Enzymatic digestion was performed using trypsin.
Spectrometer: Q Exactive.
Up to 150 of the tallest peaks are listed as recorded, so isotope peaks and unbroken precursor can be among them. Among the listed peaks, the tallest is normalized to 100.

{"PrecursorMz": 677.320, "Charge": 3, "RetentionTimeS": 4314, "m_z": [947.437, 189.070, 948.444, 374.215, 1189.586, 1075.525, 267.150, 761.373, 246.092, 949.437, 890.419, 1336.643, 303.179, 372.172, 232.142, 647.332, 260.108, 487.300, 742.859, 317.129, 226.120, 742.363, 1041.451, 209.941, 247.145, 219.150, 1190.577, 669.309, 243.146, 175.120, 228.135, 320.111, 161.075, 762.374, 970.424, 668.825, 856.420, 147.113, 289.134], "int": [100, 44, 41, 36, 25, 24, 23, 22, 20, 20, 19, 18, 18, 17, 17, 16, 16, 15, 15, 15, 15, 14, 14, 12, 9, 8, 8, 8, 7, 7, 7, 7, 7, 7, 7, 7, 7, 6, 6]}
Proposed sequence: MGMGAVFFNKGENC[+57.0215]IAAGR, 99%
Explained intensity: 79%
Cleavages seen: 15 of 18
Precursor neutral mass: 2028.938 Da
What each peak is:
a2 161.075
y1 175.120
b2 189.070
int. VF-CO 219.150
int. GAV 228.135
y2 232.142
int. NK 243.146
int. GMG 246.092
int. VF 247.145
int. MGA 260.108
y3 303.179
int. GMGA 317.129
b3 320.111
y4 374.215
y5 487.300
y6 647.332
y12²⁺ 668.825
y13²⁺ 742.363
y13²⁺ M+1 742.859
y7 761.373
y7 M+1 762.374
y8 890.419
y9 947.437
y9 M+1 948.444
y10 1075.525
y11 1189.586
y12 1336.643